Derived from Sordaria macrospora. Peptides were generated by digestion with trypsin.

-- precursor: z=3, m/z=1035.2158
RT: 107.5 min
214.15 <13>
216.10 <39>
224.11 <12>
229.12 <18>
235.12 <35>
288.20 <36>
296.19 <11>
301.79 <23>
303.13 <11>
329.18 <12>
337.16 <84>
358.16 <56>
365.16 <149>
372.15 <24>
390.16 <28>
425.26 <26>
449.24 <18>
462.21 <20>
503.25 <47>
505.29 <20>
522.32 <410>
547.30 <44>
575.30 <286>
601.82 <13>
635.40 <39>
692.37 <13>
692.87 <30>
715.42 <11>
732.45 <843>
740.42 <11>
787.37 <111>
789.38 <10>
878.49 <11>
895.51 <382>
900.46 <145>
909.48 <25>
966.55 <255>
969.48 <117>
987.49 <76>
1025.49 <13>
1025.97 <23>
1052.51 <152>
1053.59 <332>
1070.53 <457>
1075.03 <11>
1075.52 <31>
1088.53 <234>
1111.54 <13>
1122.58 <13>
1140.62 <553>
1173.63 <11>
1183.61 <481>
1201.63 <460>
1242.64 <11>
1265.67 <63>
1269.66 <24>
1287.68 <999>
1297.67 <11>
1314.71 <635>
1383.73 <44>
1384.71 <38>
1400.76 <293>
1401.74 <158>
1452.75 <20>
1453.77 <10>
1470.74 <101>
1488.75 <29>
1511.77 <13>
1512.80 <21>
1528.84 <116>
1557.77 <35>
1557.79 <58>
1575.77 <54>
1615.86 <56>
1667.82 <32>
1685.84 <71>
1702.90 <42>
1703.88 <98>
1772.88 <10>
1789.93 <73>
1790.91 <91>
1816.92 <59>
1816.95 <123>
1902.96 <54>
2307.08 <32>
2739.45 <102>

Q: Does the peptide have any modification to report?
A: Yes: acetylation on the N-terminus.

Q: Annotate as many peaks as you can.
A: y2 (288.20); y3 (425.26); y4 (522.32); y5 (635.40); y6 (732.45); y7 (895.51); y8 (966.55); y9 (1053.59); y10 (1140.62); y11 (1287.68); y12 (1400.76); y13 (1528.84); y14 (1615.86); y15 (1702.90); y16 (1789.93); y25 (2739.45); b3 (365.16); b4 (462.21); b5 (575.30); b7 (787.37); b8 (900.46); b9 (987.49); b10 (1088.53); b11 (1201.63); b12 (1314.71); b13 (1401.74); b14 (1488.75); b16 (1703.88); b17 (1816.95); y4-NH3 (505.29); y6-NH3 (715.42); y7-NH3 (878.49); y11-H2O (1269.66); y16-NH3 (1772.88); b9-H2O (969.48); b10-H2O (1070.53); b11-H2O (1183.61); b12-NH3 (1297.67); b13-H2O (1383.73); b13-NH3 (1384.71); b13-H2O(2+) (692.37); b13-NH3(2+) (692.87); b14-H2O (1470.74); b15-H2O (1557.79); b16-H2O (1685.84); a3 (337.16); a5 (547.30); a11 (1173.63); int. SQ (216.10); int. DL (229.12); int. HP (235.12); int. SSQ (303.13); int. SQI (329.18); int. SSSQ (390.16)

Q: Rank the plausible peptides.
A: [Acetyl]-ANHPIPDLSTLLSSSQIFSSAYPLPHIR (confidence 0.99)